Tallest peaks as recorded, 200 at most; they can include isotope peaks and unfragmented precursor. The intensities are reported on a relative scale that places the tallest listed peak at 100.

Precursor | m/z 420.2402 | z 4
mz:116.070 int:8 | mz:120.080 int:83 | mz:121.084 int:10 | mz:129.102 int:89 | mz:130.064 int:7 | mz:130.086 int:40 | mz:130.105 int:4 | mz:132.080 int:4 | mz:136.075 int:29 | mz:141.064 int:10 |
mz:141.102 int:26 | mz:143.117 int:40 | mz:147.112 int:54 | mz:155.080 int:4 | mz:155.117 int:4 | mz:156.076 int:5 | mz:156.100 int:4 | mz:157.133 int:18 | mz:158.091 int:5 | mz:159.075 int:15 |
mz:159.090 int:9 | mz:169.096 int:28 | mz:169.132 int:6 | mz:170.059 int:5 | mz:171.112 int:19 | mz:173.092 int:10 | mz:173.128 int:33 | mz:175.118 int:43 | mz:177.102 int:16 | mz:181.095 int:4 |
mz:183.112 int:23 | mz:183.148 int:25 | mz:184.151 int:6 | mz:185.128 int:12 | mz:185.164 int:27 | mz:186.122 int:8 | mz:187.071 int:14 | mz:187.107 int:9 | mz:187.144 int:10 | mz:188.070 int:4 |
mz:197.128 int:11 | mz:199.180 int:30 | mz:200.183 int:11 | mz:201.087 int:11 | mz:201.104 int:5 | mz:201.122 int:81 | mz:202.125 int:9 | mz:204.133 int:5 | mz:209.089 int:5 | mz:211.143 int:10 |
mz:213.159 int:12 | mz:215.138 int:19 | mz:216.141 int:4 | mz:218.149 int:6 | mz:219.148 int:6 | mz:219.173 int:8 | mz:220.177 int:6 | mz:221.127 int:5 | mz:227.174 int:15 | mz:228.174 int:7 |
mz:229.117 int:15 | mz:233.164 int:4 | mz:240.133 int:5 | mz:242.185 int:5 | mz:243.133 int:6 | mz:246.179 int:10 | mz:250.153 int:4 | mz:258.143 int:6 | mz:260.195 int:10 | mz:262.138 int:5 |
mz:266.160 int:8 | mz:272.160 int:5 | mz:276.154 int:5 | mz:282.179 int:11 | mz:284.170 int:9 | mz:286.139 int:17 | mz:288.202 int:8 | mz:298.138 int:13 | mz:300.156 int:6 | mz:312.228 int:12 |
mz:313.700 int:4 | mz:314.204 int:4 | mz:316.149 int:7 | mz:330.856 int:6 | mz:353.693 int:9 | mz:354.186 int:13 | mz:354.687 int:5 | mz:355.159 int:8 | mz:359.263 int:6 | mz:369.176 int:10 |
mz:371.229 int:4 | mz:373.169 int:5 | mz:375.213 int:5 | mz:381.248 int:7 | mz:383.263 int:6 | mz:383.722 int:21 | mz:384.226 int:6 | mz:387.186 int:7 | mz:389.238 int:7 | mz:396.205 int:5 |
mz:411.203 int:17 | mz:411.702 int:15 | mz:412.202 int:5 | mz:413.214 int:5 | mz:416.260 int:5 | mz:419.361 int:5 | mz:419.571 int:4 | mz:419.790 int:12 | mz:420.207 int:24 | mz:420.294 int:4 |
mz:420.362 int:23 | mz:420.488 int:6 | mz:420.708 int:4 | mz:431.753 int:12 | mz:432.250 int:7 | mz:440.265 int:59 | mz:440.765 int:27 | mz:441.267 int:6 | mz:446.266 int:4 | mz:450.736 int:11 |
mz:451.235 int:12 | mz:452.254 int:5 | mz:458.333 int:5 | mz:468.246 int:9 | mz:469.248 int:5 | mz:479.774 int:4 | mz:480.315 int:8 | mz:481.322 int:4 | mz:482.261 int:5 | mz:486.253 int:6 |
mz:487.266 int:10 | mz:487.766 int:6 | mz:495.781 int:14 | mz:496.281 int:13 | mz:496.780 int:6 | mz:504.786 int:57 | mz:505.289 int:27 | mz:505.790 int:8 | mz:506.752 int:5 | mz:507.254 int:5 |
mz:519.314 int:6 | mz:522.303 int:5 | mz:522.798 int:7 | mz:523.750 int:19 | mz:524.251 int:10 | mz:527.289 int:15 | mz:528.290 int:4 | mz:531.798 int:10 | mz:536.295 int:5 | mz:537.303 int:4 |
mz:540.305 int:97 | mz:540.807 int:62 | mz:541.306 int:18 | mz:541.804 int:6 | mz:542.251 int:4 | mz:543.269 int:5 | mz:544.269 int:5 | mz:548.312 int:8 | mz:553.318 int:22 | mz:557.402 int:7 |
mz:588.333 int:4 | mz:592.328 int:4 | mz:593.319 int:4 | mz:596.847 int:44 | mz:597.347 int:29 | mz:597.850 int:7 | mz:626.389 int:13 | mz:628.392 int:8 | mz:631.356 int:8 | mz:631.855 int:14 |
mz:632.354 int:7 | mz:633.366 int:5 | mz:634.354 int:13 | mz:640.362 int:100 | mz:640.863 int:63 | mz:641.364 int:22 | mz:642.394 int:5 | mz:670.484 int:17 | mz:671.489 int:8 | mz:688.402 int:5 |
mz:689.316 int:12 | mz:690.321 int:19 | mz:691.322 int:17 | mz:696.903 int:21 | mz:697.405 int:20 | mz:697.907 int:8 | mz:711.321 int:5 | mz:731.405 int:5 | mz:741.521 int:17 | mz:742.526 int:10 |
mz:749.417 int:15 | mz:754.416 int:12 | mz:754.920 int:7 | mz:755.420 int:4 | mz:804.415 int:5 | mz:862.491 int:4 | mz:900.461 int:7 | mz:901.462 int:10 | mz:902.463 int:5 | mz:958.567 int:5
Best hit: VADLSLAELGRHQIR
Certainty: confident, 99%
PTMs: none
Molecular formula: C72H124N24O22
Theoretical neutral mass: 1676.9322 Da
Mass error: -0.3 ppm
Matched intensity: 38%
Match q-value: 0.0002
Neutral mass: 1676.932 Da
Peak annotations:
175.118: y(1)
288.202: y(2)
416.260: y(3)
553.318: y(4)
383.722: y(6)++
440.265: y(7)++
504.786: y(8)++
540.305: y(9)++
596.847: y(10)++
640.362: y(11)++
696.903: y(12)++
754.416: y(13)++
171.112: b(2)
286.139: b(3)
486.253: b(5)
158.091: y(1)-NH3
536.295: y(4)-NH3
749.417: y(6)-NH3
375.213: y(6)-NH3++
862.491: y(7)-NH3
431.753: y(7)-NH3++
495.781: y(8)-H2O++
588.333: y(10)-NH3++
631.356: y(11)-H2O++
468.246: b(5)-H2O
143.117: a(2)
258.143: a(3)
272.160: int SLA
298.138: int DLS-H2O
300.156: int ADL
314.204: int LSL
316.149: int DLS
387.186: int ADLS
384.226: y(6)++ isotope
440.765: y(7)++ isotope
441.267: y(7)++ 2nd isotope
469.248: b(5)-H2O isotope
496.281: y(8)-H2O++ isotope
496.780: y(8)-H2O++ 2nd isotope
505.289: y(8)++ isotope
505.790: y(8)++ 2nd isotope
540.807: y(9)++ isotope
541.306: y(9)++ 2nd isotope
541.804: y(9)++ 3rd isotope
597.347: y(10)++ isotope
597.850: y(10)++ 2nd isotope
640.863: y(11)++ isotope
641.364: y(11)++ 2nd isotope
697.405: y(12)++ isotope
697.907: y(12)++ 2nd isotope
754.920: y(13)++ isotope
755.420: y(13)++ 2nd isotope

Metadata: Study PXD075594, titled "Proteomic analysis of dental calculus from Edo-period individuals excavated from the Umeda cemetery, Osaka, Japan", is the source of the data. Recorded for this sample: organism: Homo sapiens; material: dental calculus (archaeological). enzyme=trypsin. Peptides were fragmented with HCD and the spectra were recorded on Q Exactive Plus.